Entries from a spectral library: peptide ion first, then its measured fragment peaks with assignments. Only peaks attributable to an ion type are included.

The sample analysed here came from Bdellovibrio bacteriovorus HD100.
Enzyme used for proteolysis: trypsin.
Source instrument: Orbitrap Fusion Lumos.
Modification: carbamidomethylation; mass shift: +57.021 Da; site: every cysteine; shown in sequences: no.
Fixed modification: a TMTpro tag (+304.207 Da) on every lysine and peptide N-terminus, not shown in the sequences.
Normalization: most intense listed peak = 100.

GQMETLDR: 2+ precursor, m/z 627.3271
- 175.119; 100 y1+
- 273.119; 16 y2-NH3+
- 290.146; 5 y2+
- 305.216; 5 intact tag
- 344.127; 4 internal-MET-H2O
- 362.138; 3 internal-MET
- 362.237; 8 b1+
- 386.203; 9 y3-NH3+
- 403.229; 6 y3+
- 462.299; 3 a2+
- 486.267; 2 y4-H2O+
- 487.250; 5 y4-NH3+
- 490.295; 32 b2+
- 504.277; 47 y4+
- 593.342; 4 a3+
- 618.320; 10 precursor-H2O++
- 621.335; 26 b3+
- 633.320; 8 y5+
- 722.380; 9 a4+
- 750.377; 39 b4+
- 764.364; 10 y6+
- 823.432; 4 a5+
- 833.414; 9 b5-H2O+
- 851.426; 30 b5+
- 892.420; 6 y7+
- 964.509; 7 b6+
- 1079.528; 47 b7+
Assignment confidence: 0.99

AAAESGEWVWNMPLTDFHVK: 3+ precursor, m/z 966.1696
- 159.091; 57 Imm-W
- 211.143; 2 internal-PL
- 237.133; 2 internal-HV
- 258.159; 4 internal-WV-CO
- 274.102; 3 internal-ESG
- 285.133; 3 internal-FH
- 286.154; 5 internal-WV
- 301.128; 11 internal-WN
- 305.213; 4 intact tag
- 312.190; 2 internal-PLT
- 344.226; 7 y3++
- 376.250; 12 b1+
- 400.197; 4 internal-VWN
- 417.760; 5 y4++
- 427.217; 8 internal-PLTD
- 432.167; 4 internal-WNM
- 447.287; 11 b2+
- 451.319; 45 y1+
- 518.324; 11 b3+
- 525.797; 6 y6++
- 550.387; 35 y2+
- 574.286; 3 internal-PLTDF
- 630.865; 24 y8++
- 647.366; 23 b4+
- 687.445; 28 y3+
- 711.343; 12 internal-PLTDFH
- 716.387; 1 b5-H2O+
- 734.397; 14 b5+
- 773.410; 2 b6-H2O+
- 791.419; 11 b6+
- 834.513; 20 y4+
- 846.447; 3 y11++
- 892.467; 7 a7+
- 902.453; 3 b7-H2O+
- 920.461; 100 b7+
- 949.540; 11 y5+
- 1032.573; 2 y6-H2O+
- 1050.588; 10 y6+
- 1078.545; 8 a8+
- 1088.531; 2 b8-H2O+
- 1106.537; 34 b8+
- 1163.671; 5 y7+
- 1177.613; 3 a9+
- 1205.608; 36 b9+
- 1260.724; 48 y8+
- 1391.766; 9 y9+
- 1636.767; 3 b12+
- 1691.884; 6 y11+
- 1790.960; 1 y12+
Assignment confidence: 0.99

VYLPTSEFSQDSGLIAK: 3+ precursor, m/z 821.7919
- 120.080; 8 Imm-F
- 216.097; 4 internal-SQ
- 217.081; 2 internal-SE
- 235.107; 2 internal-FS
- 244.092; 3 internal-QD
- 258.145; 2 internal-SGL
- 260.087; 1 internal-DSG
- 305.214; 4 intact tag
- 313.113; 2 internal-SQD-H2O
- 331.124; 7 internal-SQD
- 364.149; 2 internal-SEF
- 373.170; 2 internal-DSGL
- 376.287; 4 a1+
- 404.282; 18 b1+
- 415.182; 4 internal-PTSE
- 451.319; 44 y1+
- 478.192; 4 internal-FSQD
- 522.356; 89 y2+
- 562.249; 3 internal-PTSEF
- 567.345; 31 b2+
- 635.440; 47 y3+
- 652.433; 7 a3+
- 680.429; 100 b3+
- 748.523; 7 y4+
- 805.544; 11 y5+
- 860.515; 2 b5-H2O+
- 878.528; 15 b5+
- 892.576; 8 y6+
- 937.563; 1 a6+
- 947.549; 5 b6-H2O+
- 965.558; 7 b6+
- 1007.603; 6 y7+
- 1066.607; 2 a7+
- 1076.591; 4 b7-H2O+
- 1094.603; 27 b7+
- 1213.680; 2 a8+
- 1222.691; 2 y9+
- 1223.690; 2 y9+ iso1
- 1241.670; 14 b8+
- 1310.688; 3 b9-H2O+
- 1328.704; 6 b9+
Assignment confidence: 0.99

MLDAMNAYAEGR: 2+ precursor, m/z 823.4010
- 207.111; 3 internal-AY-CO
- 232.140; 22 y2+
- 235.108; 4 internal-AY
- 246.090; 5 internal-MN
- 305.213; 16 intact tag
- 344.156; 3 y3-NH3+
- 361.181; 4 y3+
- 408.257; 12 a1+
- 415.192; 5 y4-NH3+
- 432.217; 8 y4+
- 436.255; 25 b1+
- 549.337; 11 b2+
- 578.248; 5 y5-NH3+
- 595.276; 6 y5+
- 664.364; 32 b3+
- 666.317; 9 y6+
- 735.403; 21 b4+
- 763.330; 7 y7-NH3+
- 780.360; 6 y7+
- 814.391; 6 precursor-H2O++
- 866.436; 14 b5+
- 911.399; 10 y8+
- 952.484; 4 a6+
- 980.485; 11 b6+
- 982.438; 100 y9+
- 1051.521; 21 b7+
- 1097.466; 24 y10+
- 1186.585; 4 a8+
- 1210.550; 25 y11+
- 1214.576; 4 b8+
Assignment confidence: 0.99

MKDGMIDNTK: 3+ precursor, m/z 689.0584
- 305.214; 50 intact tag
- 408.260; 12 a1+
- 436.255; 29 b1+
- 451.320; 64 y1+
- 492.295; 100 b3++
- 520.807; 23 b4++
- 552.366; 46 y2+
- 586.326; 79 b5++
- 642.865; 26 b6++
- 666.410; 92 y3+
- 683.380; 23 precursor-NH3+++
- 700.382; 67 b7++
- 757.403; 20 b8++
- 764.411; 9 y4-NH3+
- 781.437; 70 y4+
- 807.927; 19 b9++
- 815.458; 26 y9++
- 894.521; 31 y5+
- 1040.605; 8 b4+
- 1082.579; 68 y7+
- 1143.644; 12 a5+
- 1171.654; 8 b5+
- 1180.580; 7 y8-NH3+
- 1197.609; 21 y8+
- 1399.764; 22 b7+
Assignment confidence: 0.99